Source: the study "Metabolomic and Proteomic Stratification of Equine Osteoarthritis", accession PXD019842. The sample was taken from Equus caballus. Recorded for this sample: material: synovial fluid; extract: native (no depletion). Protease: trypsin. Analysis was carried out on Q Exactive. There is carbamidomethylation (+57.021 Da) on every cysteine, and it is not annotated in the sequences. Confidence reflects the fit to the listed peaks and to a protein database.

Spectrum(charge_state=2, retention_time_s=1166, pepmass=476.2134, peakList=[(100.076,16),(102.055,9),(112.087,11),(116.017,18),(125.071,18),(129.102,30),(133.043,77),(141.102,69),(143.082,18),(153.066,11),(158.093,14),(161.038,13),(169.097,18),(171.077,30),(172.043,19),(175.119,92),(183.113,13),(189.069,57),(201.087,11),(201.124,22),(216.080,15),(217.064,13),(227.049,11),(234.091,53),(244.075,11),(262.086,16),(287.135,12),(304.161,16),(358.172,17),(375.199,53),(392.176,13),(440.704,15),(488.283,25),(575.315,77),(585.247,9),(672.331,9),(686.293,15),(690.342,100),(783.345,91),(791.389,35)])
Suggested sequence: CTDSLAER
Match probability: 99%
Close rivals: nothing close
Modified residues: only the fixed ones
Theoretical neutral mass: 950.4127 Da
Precursor mass error: -0.5 ppm
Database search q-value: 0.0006
Cleavage: one end was not made by the enzyme
Labelled peaks: E immonium at 102.055, R-NH3 immonium at 112.087, a(1) at 133.043, y(1)-NH3 at 158.093, y(1) at 175.119, int(SL-H2O) at 183.113, int(AE) at 201.087, int(SL) at 201.124, a(2) at 234.091, b(2)-H2O at 244.075, b(2) at 262.086, y(2)-NH3 at 287.135, y(2) at 304.161, y(3)-NH3 at 358.172, y(3) at 375.199, y(4) at 488.283, y(5) at 575.315, y(6)-H2O at 672.331, y(6) at 690.342, y(7) at 791.389